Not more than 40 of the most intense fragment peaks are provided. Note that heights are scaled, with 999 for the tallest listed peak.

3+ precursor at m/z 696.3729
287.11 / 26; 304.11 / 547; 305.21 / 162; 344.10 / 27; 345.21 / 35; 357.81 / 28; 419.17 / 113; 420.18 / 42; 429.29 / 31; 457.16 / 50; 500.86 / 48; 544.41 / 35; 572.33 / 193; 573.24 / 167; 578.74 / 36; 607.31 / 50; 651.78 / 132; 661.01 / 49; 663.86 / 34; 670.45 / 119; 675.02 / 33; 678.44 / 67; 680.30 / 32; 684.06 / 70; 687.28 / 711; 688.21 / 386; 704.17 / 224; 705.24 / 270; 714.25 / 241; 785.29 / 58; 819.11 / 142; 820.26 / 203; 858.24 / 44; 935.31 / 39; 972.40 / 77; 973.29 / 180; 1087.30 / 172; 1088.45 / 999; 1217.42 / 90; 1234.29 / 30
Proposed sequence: (tmt)-SVLQQTGGSSGAAPTNVQR
Posterior probability: 0.75
Other possibilities: -
Measured neutral mass: 2086.097 Da
Marked peaks:
mz,ion
714.25,y6
457.16,y9(2+)
1087.30,y11
687.28,b13(2+)
578.74,b10-H2O(2+)
607.31,b11-H2O(2+)
678.44,b13-H2O(2+)
972.40,a8
651.78,y14(2+) or b12(2+)

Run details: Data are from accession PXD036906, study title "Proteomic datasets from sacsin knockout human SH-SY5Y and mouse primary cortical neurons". The analysed material came from Mus musculus. The digestion used trypsin. Ions fragmented via CID. Fragment masses are of low resolution, good to about 0.5 m/z.